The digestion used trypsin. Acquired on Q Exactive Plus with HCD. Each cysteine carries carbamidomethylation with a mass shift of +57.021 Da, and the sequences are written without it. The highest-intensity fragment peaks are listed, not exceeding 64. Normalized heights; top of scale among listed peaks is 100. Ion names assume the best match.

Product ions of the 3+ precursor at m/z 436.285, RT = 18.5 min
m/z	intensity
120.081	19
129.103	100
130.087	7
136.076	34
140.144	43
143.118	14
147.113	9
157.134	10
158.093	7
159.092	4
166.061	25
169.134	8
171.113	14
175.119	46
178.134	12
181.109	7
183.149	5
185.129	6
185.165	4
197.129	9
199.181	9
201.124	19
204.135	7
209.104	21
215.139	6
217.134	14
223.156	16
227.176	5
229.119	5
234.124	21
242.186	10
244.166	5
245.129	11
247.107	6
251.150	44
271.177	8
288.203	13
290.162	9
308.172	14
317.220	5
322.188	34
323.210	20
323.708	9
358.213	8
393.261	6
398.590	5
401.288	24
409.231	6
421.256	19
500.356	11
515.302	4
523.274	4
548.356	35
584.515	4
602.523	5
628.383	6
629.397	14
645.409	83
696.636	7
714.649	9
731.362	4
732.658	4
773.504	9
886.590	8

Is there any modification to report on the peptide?
No.

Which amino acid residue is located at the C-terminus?
The residue is arginine (R).

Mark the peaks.
175.119 y1 +R, 288.203 y2 +L, 401.288 y3 +L, 548.356 y4 +F, 645.409 y5 +P, 323.210 y5++, 773.504 y6 +K, 886.590 y7 +L, 398.590 y10+++ +HAV, 251.150 b2 +LH, 322.188 b3 +A, 421.256 b4 +V, 158.093 y1-NH3, 271.177 y2-NH3, 628.383 y5-NH3, 223.156 a2, 393.261 a4, 143.118 internal AV-CO, 171.113 internal AV, 181.109 internal HA-CO, 199.181 internal LL-CO, 209.104 internal HA, 217.134 internal PF-CO, 227.176 internal LL, 242.186 internal LK, 245.129 internal PF, 308.172 internal HAV, 358.213 internal PFL, 120.081 imm. F

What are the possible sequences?
LHAVLKPFLLR (99%)